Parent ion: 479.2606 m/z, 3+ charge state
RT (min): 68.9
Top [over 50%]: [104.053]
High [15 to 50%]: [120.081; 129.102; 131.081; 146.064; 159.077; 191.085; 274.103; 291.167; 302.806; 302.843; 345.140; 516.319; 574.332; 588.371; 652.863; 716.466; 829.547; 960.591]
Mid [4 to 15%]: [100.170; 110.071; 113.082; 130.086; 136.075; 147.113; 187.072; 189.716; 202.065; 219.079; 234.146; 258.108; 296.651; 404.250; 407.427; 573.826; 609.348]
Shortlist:
1) MSADAMLKALLGSK - 0.99
Molecular formula: C61H110N16O19S2 | Cleavages seen: 12 of 13 | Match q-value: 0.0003 | From protein: Troponin I (B9VJM2) | Protein positions: 112-125 | Measured neutral mass: 1434.760 Da | Order not shown by the fragments: A9-L10
Peak identities:
104.05 → immonium M
129.10 → y1-H2O
130.09 → y1-NH3
131.08 → internal SA-CO
147.11 → y1
159.08 → internal SA
187.07 → internal AD
191.09 → a2
219.08 → b2
234.15 → y2
258.11 → internal ADA
274.10 → internal SAD
291.17 → y3
345.14 → internal SADA
404.25 → y4
516.32 → y10²⁺
573.83 → y11²⁺
574.33 → y11²⁺ M+1
588.37 → y6
609.35 → y12²⁺
652.86 → y13²⁺
716.47 → y7
829.55 → y8
960.59 → y9

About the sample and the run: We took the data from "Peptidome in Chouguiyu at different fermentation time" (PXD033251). The material is from Siniperca chuatsi. Conditions of this sample: material: fermented fish (Chouguiyu); treatment: spontaneous fermentation; time: 8 days fermentation; extract: peptide extract (0.01 M HCl, ethanol deproteinised). The peptides were not produced by a protease digestion step. Acquired on Q Exactive HF with HCD.